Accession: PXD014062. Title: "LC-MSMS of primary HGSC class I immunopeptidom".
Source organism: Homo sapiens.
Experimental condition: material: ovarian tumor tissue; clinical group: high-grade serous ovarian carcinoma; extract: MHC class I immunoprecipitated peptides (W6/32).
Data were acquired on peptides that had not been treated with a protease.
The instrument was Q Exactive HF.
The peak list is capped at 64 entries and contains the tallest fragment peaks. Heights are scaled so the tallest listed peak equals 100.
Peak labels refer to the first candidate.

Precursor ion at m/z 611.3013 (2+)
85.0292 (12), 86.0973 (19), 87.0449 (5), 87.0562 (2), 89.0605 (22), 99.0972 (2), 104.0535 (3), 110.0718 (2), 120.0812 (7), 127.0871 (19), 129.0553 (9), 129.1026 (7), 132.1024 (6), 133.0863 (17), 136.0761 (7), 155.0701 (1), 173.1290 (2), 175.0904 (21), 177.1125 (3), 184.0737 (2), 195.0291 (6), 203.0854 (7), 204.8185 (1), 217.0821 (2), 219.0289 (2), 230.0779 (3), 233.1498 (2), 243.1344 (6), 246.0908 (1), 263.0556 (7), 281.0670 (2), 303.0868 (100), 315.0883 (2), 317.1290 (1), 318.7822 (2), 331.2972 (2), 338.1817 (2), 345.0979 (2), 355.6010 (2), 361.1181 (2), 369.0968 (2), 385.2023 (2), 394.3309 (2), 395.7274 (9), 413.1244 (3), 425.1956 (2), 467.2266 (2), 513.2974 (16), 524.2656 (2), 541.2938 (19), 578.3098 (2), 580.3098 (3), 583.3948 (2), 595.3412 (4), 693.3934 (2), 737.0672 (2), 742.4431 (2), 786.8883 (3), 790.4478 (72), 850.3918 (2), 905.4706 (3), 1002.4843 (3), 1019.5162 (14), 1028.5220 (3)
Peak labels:
y2 +RY: 338.1817
y3 +E: 467.2266
y4 +L: 580.3098
y5 +L: 693.3934
y6 +P: 790.4478
y6++: 395.7274
y7 +D: 905.4706
y8 +N: 1019.5162
b2 +AM: 203.0854
b3 +N: 317.1290
y8-NH3: 1002.4843
a2: 175.0904
internal MND: 361.1181
imm L/I: 86.0973
imm N: 87.0562
imm M: 104.0535
imm Y: 136.0761
Hits:
- AMNDPLLERY (prob. 99%)
Molecular formula: C53H84N14O17S | Precursor mass error: +1.7 ppm | Share of listed intensity explained: 35% | Protein's organism: Homo sapiens | Precursor neutral mass: 1220.588 Da | Order not shown by the fragments: A1-M2, R9-Y10